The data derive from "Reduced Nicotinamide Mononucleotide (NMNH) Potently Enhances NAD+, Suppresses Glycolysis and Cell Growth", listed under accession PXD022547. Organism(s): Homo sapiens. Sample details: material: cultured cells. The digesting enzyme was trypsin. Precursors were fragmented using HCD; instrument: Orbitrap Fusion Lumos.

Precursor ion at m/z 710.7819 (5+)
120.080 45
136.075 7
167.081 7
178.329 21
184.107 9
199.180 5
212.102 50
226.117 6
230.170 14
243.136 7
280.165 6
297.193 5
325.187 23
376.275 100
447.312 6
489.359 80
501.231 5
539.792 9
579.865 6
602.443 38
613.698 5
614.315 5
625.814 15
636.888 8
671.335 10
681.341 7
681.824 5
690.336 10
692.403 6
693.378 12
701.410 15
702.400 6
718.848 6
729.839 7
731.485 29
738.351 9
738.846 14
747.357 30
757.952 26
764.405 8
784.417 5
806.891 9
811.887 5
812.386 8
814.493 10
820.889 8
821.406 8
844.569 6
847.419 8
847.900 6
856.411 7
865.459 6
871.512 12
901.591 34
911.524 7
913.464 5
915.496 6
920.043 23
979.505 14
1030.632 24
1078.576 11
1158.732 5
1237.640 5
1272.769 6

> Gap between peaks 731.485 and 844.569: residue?
Between the peaks lies a gap of 113.084, matching leucine or isoleucine (L/I), for which the residue mass is 113.084.

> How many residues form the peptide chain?
Number of residues: 29.

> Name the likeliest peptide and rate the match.
YGK[+229.1629]DATNVGDEGGFAPNILENNEALELLK[+229.1629] 0.90

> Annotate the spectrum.
120.080 imm. F
136.075 imm. Y
184.107 int PN-CO
212.102 int PN
230.170 intact tag
243.136 int LE
325.187 int PNI
376.275 y1
489.359 y2
539.792 b8(2+)
602.443 y3
625.814 b10(2+)
681.824 b11-NH3(2+)
690.336 b11(2+)
693.378 b4
718.848 b12(2+)
731.485 y4
738.351 b13-H2O(2+)
738.846 b13-NH3(2+)
747.357 b13(2+)
811.887 b14-H2O(2+)
812.386 b14-NH3(2+)
820.889 b14(2+)
844.569 y5
847.900 b15-NH3(2+)
856.411 b15(2+)
865.459 b6
979.505 b7
1078.576 b8

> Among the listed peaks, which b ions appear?
b4, b6, b7, b8, b10, b11, b12, b13, b14 and b15.

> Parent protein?
Beta-enolase (ENO3, P13929), residues 200 to 228.

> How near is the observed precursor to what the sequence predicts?
The theoretical m/z is 710.7754, which gives an error of +9.2 ppm.